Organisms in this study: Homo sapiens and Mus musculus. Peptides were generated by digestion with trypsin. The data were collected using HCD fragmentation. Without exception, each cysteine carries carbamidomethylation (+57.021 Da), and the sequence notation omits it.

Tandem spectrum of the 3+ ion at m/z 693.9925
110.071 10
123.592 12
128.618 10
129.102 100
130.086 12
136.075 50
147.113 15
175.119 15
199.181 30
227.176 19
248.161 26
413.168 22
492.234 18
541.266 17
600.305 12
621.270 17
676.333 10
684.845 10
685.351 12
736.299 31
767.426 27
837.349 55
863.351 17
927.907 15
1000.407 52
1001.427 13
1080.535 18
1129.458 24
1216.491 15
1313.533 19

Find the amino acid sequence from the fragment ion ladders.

The neutral mass is 2078.956 Da for the 3+ precursor at m/z 693.9925.

y ladder as read from the C-terminus, with water plus a proton (19.018) as the base:
y1 147.113: +128.095 = K
y2 248.161: +101.048 = T
y4 492.234: +244.073 = a mass that would fit D + E, or M(+15.99) + P
y5 621.270: +129.036 = E
y6 736.299: +115.029 = D
y7 837.349: +101.050 = T
y8 1000.407: +163.058 = Y
y9 1129.458: +129.051 = E
y10 1216.491: +87.033 = S
y11 1313.533: +97.042 = P
Gap from the last y ion to MH+: 766.43 = a gap, not read here

Series: b; read from: N-terminus; start: a proton (1.007):
b2 227.176: +226.169 = tentatively L/I + L/I
b? 767.426: +540.250 = a gap, not read here

What the steps support is <226.169><540.250>PSEYTDE<244.073>TK; they leave the rest open.

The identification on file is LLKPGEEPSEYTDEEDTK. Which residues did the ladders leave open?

226.169 Da is LL, whose residues add up to 226.168.
540.250 Da is KPGEE, whose residues add up to 540.254.
244.073 Da is ED, whose residues add up to 244.070.
The peptide's calculated mass is 2078.953 Da.

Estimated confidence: confident, 99%
Explained peaks:
m/z 147.113: y1
m/z 248.161: y2
m/z 492.234: y4
m/z 621.270: y5
m/z 736.299: y6
m/z 837.349: y7
m/z 1000.407: y8
m/z 1129.458: y9
m/z 1216.491: y10
m/z 1313.533: y11
m/z 863.351: y15²⁺
m/z 227.176: b2
m/z 767.426: b7
m/z 129.102: y1-H2O
m/z 130.086: y1-NH3
m/z 199.181: a2
m/z 413.168: int(PGEE)
m/z 136.075: Imm-Y